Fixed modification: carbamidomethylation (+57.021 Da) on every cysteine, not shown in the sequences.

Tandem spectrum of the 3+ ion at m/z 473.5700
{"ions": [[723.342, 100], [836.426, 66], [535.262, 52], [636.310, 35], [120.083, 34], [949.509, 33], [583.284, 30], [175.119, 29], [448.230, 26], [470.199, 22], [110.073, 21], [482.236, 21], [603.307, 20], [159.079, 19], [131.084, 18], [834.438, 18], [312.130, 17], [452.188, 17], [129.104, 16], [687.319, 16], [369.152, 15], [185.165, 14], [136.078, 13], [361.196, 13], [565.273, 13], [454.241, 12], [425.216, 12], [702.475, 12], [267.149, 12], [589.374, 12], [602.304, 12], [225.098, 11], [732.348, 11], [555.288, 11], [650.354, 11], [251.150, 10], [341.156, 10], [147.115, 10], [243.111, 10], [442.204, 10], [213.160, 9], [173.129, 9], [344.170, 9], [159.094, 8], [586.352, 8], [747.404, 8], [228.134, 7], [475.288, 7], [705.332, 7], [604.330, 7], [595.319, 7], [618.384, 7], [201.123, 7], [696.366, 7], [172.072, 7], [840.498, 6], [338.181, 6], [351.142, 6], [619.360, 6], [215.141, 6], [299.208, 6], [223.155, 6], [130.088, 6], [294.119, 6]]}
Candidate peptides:
  TGSSHLISTSSWR	probable
Chemical formula: C60H95N19O21 | Matched intensity: 64% | Bond coverage: 9 of 12 | Protein match: Centrosome-associated protein 350 (CEP350, Q5VT06) | Organism: Homo sapiens | Neutral mass: 1417.688 Da
Identified fragments: imm. H at 110.073; a2+ at 131.084; b2+ at 159.079; imm. W at 159.094; IS-CO internal at 173.129; y1+ at 175.119; IS internal at 201.123; HL-CO internal at 223.155; SH internal at 225.098; HL internal at 251.150; SSH-H2O internal at 294.119; SSH internal at 312.130; SHL internal at 338.181; y2-NH3+ at 344.170; y2+ at 361.196; GSSH internal at 369.152; SSHL internal at 425.216; a5+ at 442.204; y3+ at 448.230; b5-H2O+ at 452.188; b5+ at 470.199; y4+ at 535.262; a6+ at 555.288; b6-H2O+ at 565.273; b6+ at 583.284; y5+ at 636.310; b7+ at 696.366; y6-H2O+ at 705.332; y6+ at 723.342; y7+ at 836.426; y8+ at 949.509

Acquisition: Sample organism: Homo sapiens. Digestion of the proteins employed trypsin. Fragmentation mode: HCD.